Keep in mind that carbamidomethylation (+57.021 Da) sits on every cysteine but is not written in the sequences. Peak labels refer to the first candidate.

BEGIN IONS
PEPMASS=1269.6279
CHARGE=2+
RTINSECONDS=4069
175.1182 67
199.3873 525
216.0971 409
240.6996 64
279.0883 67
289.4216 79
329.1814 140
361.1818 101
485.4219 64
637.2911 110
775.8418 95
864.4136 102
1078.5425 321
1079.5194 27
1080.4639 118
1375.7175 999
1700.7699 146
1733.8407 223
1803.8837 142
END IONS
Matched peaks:
* 175.1182 = y1
* 361.1818 = y3
* 637.2911 = y5
* 864.4136 = y7
* 1078.5425 = y9
* 1375.7175 = y12
* 1803.8837 = y16
* 216.0971 = b2
* 329.1814 = b3
Candidate: SQIFSTAADNQPTVTIQVFEGER, 90%
Molecular formula: C110H172N30O39
Precursor mass error: +0.6 ppm
Intensity explained: 63%
Bond coverage: 9 of 22
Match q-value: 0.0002
Organism: Schistosoma mansoni
Neutral mass: 2537.241 Da
Order not shown by the fragments: S1-Q2, F4-A7, A8-Q11, P12-V14, T15-I16, Q17-V18, F19-E20, G21-E22

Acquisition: The sample is from Schistosoma mansoni. Conditions of this sample: material: esophageal fragment of adult worm; time: adult, 45 days after mouse infection. Protease for the digest: trypsin. Run on Q Exactive HF.